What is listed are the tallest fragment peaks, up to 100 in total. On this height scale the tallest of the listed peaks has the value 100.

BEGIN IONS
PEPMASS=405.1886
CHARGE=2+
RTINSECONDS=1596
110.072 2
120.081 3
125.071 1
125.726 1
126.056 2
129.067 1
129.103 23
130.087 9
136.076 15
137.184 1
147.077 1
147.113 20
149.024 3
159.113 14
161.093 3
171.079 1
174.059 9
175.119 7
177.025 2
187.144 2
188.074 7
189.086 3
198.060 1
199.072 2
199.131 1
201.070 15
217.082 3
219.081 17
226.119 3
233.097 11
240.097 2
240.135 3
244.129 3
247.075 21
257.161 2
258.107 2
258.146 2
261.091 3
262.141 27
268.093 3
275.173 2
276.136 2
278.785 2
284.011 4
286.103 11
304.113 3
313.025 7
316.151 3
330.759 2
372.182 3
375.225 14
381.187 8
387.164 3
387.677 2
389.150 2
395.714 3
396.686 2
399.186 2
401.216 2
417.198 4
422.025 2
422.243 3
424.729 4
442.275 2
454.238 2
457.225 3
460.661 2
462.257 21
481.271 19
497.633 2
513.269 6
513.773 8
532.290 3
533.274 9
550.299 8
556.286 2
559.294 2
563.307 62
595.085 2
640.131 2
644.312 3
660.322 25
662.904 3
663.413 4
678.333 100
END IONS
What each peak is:
y1 +K 147.113
y2 +D 262.141
y3 +L 375.225
y4 +S 462.257
y5 +T 563.307
y6 +D 678.333
b2 +MD 247.075
y1-H2O 129.103
y1-NH3 130.087
y2-H2O 244.129
y6-H2O 660.322
a2 219.081
int. TS-CO 161.093
int. TS-H2O 171.079
int. TS 189.086
int. DT-H2O 199.072
int. DT 217.082
int. DTS-H2O 286.103
int. DTS 304.113
int. SLD 316.151
int. DTSL 417.198
Match: MDTSLDK (99%)
Theoretical neutral mass: 808.3637 Da
Share of listed intensity explained: 59%
Neutral mass: 808.363 Da

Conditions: Species: Homo sapiens. Fragmentation = HCD.